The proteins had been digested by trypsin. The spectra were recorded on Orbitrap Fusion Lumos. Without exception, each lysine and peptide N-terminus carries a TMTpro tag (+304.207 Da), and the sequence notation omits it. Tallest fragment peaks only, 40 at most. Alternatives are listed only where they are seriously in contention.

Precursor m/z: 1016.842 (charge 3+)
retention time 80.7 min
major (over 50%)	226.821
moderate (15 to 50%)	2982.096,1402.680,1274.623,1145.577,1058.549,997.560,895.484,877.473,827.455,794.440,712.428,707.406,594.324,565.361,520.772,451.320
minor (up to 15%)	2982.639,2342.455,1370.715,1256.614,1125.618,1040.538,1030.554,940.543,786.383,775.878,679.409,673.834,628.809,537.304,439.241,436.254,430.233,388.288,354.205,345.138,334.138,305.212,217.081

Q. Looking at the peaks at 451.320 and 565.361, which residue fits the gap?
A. Observed 114.041, residue mass 114.043, matched to asparagine (N).

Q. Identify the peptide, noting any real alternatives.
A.
1. MTGLSTYSEQFEGTSQGLDFNK | 0.99

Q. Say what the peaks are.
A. 827.455 [y4]; 712.428 [y3]; 565.361 [y2]; 707.406 [b4]; 997.560 [y6]; 794.440 [b5]; 895.484 [b6]; 1058.549 [b7]; 451.320 [y1]; 1145.577 [b8]; 1402.680 [b10]; 877.473 [b6-H2O]; 1274.623 [b9]; 594.324 [b3]; 1370.715 [y10]; 305.212 [tag ion]; 940.543 [y5]; 436.254 [b1]; 1040.538 [b7-H2O]; 1256.614 [y20++]; 679.409 [a4]; 345.138 [internal SEQ]; 1125.618 [y7]; 537.304 [b2]; 334.138 [internal FEG]; 1030.554 [a7]; 217.081 [internal SE]